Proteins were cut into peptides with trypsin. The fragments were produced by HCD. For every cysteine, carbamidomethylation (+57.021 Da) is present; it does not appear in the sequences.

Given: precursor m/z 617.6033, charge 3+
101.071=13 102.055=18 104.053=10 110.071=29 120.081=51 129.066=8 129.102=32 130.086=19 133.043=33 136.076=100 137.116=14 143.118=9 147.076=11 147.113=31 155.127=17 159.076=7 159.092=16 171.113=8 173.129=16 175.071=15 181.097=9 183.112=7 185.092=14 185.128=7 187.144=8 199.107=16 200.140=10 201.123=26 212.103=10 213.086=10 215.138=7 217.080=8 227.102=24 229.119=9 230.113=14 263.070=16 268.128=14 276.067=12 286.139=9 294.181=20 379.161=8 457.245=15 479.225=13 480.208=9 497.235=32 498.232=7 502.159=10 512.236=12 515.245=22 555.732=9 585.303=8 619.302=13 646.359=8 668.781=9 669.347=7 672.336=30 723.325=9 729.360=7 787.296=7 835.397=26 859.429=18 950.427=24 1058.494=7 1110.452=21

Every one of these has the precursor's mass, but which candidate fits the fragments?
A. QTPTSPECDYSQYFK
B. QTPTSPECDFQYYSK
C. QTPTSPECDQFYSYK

The answer is A.

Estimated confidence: very high
Annotated peaks: {"101.07": "a1", "102.06": "imm(E)", "120.08": "imm(F)", "129.10": "y1-H2O", "130.09": "y1-NH3", "133.04": "imm(C(cam))", "136.08": "imm(Y)", "147.11": "y1", "171.11": "int(TP-CO)", "181.10": "int(TP-H2O)", "185.09": "int(SP)", "199.11": "int(TP)", "212.10": "b2-H2O", "213.09": "b2-NH3", "227.10": "int(PE)", "230.11": "b2", "268.13": "int(PTS-H2O)", "276.07": "int(CD)", "286.14": "int(PTS)", "294.18": "y2", "379.16": "int(YSQ)", "457.25": "y3", "497.24": "b5-H2O", "502.16": "int(PECD)", "512.24": "int(PTSPE)", "515.25": "b5", "555.73": "y8++", "585.30": "y4", "668.78": "y10++", "672.34": "y5", "723.33": "b7-H2O", "835.40": "y6", "950.43": "y7", "1110.45": "y8"}